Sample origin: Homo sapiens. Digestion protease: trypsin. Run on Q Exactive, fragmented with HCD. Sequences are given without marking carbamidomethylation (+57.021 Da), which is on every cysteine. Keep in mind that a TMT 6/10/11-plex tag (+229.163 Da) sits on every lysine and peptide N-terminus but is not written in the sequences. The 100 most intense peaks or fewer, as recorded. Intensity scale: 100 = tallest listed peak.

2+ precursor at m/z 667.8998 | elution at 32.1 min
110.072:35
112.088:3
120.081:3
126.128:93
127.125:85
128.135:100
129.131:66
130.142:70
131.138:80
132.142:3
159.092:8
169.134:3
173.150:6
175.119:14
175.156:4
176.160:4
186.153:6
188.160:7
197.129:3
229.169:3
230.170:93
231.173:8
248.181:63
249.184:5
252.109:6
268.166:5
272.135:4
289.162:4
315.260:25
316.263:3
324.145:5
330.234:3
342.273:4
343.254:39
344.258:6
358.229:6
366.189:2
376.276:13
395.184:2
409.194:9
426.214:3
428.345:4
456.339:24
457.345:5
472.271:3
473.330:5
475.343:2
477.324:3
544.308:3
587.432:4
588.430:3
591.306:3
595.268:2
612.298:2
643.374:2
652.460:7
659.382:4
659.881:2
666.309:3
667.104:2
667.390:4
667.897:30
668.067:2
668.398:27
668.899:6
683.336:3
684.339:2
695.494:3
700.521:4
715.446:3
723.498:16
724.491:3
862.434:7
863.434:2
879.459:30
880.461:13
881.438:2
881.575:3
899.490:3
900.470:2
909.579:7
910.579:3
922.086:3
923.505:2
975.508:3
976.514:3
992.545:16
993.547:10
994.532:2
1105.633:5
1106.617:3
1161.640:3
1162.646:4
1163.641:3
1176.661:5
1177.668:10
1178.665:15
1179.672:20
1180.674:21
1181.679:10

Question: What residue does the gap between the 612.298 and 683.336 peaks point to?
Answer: The residue matching the gap of 71.038 is alanine (A), residue mass 71.037.

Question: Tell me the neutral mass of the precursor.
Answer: Result 1333.785 Da; calc: (m/z − 1.00728) × 2.

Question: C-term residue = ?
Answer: R (arginine).

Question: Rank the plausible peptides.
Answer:
#1 ILPVAWHNR (prob. 99%)

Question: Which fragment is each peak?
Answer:
110.072,imm(H)
112.088,imm(R-NH3)
126.128,reporter ion
127.125,reporter ion
128.135,reporter ion
129.131,reporter ion
130.142,reporter ion
131.138,reporter ion
132.142,reporter ion isotope
159.092,imm(W)
175.119,y1
230.170,cleaved tag
231.173,cleaved tag isotope
268.166,int. PVA
272.135,y2-NH3
289.162,y2
315.260,a1
316.263,a1 isotope
343.254,b1
344.258,b1 isotope
395.184,int. AWH
409.194,y3-NH3
428.345,a2
456.339,b2
457.345,b2 isotope
591.306,int. PVAWH
595.268,y4-NH3
612.298,y4
652.460,b4
659.382,precursor-NH3 2+
659.881,precursor-NH3 2+ isotope
667.897,precursor 2+
668.398,precursor 2+ isotope
668.899,precursor 2+ 2nd isotope
683.336,y5
684.339,y5 isotope
723.498,b5
862.434,y7-NH3
863.434,y7-NH3 isotope
879.459,y7
880.461,y7 isotope
881.575,a6
909.579,b6
910.579,b6 isotope
975.508,y8-NH3
976.514,y8-NH3 isotope
992.545,y8
993.547,y8 isotope

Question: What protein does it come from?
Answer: Lactadherin (MFGE8, Q08431), residues 369 to 377.

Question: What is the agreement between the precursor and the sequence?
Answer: From the calculated m/z, 667.8984, an error of +2.1 ppm follows.

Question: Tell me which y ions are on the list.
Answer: y1, y2, y4, y5, y7 and y8.

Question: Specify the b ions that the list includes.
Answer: b1, b2, b4, b5 and b6.